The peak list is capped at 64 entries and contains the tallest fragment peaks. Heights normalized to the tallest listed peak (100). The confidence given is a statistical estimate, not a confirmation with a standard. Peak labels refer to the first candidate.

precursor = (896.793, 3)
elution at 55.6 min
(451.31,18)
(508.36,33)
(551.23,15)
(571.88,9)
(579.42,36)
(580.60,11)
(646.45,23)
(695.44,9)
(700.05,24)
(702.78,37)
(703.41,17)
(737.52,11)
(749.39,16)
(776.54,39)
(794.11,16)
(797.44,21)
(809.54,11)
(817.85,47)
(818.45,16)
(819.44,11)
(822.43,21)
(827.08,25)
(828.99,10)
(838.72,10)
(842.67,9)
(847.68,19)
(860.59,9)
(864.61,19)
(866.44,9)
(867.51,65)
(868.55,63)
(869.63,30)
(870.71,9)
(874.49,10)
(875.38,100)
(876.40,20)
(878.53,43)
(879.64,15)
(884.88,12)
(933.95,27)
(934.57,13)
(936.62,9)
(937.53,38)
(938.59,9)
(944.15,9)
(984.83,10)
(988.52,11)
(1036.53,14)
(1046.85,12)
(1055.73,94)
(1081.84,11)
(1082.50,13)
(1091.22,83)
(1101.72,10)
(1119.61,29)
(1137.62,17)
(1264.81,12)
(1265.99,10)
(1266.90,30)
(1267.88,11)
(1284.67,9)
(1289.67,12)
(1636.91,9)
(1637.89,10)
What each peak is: y1 +K(+304.21) at 451.31, y2 +G at 508.36, y3 +A at 579.42, y5 +NE at 822.43, y6 +D at 937.53, y7 +V at 1036.53, y8 +T at 1137.62, y9 +F at 1284.67, b9++ at 646.45, b10++ +L at 702.78, b11++ +F at 776.54, b12++ +T at 827.08, b14++ +VD at 933.95, b16++ +NE at 1055.73, b17++ +A at 1091.22, b12-H2O++ at 817.85, b13-H2O++ at 867.51, y3 isotope at 580.60, y6 isotope at 938.59
Call: (+304.21)-M(+15.99)HSPQTSAMLFTVDNEAGK(+304.21), more likely than not; or (+304.21)-MHSPQTSAM(+15.99)LFTVDNEAGK(+304.21), less likely
Protein: Alanine--tRNA ligase, cytoplasmic (AARS1, P49588)
Location: 880-898
Measured neutral mass: 2687.357 Da

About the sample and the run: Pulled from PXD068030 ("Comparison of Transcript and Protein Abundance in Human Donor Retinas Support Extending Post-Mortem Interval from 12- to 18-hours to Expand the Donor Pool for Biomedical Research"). This sample is of Homo sapiens origin. Sample details: material: retina (macular punch inferior to fovea); mixed in multiplex: post-mortem interval 12 h and 18 h, 7 donors; fraction: high pH fraction 27% acetonitrile. The proteins were cleaved with trypsin. Instrument: Orbitrap Eclipse; fragmentation: CID. The fragment scans are low resolution (about ±0.5 m/z).